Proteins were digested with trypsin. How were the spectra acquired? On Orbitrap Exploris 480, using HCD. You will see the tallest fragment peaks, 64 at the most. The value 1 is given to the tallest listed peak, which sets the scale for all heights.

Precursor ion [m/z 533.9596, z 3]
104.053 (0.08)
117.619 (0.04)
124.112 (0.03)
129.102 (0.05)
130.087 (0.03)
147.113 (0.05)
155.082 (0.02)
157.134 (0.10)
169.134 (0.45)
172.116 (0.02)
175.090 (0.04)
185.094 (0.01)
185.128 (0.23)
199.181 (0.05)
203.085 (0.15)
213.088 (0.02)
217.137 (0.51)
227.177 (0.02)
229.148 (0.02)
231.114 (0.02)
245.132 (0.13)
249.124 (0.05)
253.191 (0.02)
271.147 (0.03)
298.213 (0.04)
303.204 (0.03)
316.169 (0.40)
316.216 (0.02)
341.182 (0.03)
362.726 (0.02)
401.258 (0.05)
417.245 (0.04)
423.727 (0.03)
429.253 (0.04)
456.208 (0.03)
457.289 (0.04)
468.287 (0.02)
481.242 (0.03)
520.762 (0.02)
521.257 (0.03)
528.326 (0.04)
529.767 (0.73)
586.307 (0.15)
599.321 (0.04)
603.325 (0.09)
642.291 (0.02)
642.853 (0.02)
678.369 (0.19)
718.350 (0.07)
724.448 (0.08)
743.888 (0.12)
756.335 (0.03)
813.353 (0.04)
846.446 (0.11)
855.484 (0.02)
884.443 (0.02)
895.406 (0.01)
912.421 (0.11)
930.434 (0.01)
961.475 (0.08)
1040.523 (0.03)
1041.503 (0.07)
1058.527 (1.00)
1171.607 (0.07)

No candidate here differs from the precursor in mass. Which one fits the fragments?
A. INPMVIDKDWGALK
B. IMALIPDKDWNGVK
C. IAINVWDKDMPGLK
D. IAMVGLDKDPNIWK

B. The matched b and y ions number 2 for A, 19 for B, 4 for C and 5 for D.

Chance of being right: 99%
Labelled peaks: {"y9": 1058.527, "y9^2+": 529.767, "a2": 217.137, "b3": 316.169, "int. AL": 185.128, "y12^2+": 678.369, "y10^2+": 586.307, "int. MA": 203.085, "b2": 245.132, "y13^2+": 743.888, "y7": 846.446, "int. AL-28": 157.134, "y5": 603.325, "y8": 961.475, "M immonium": 104.053, "y6": 718.350, "y9-17": 1041.503, "y10": 1171.607, "y1": 147.113, "a4": 401.258, "y1-18": 129.102, "int. LI-28": 199.181, "int. MA-28": 175.090, "b4": 429.253, "int. ALI": 298.213, "y4": 417.245, "y1-17": 130.087, "y3": 303.204, "int. PDKD": 456.208, "int. PDK": 341.182, "y9-17^2+": 521.257, "int. PDKDWN": 756.335, "y9-18": 1040.523, "y7^2+": 423.727, "y8^2+": 481.242, "y9-18^2+": 520.762, "int. PD": 213.088, "y11^2+": 642.853, "int. PDKDW": 642.291, "int. LI": 227.177, "int. PD-28": 185.094}
Likely also present: EFPGLTVMPVAPGKR, 3+, precursor 533.63. Ions: y4 457.289, y5 528.326, y7 724.448, y8 855.484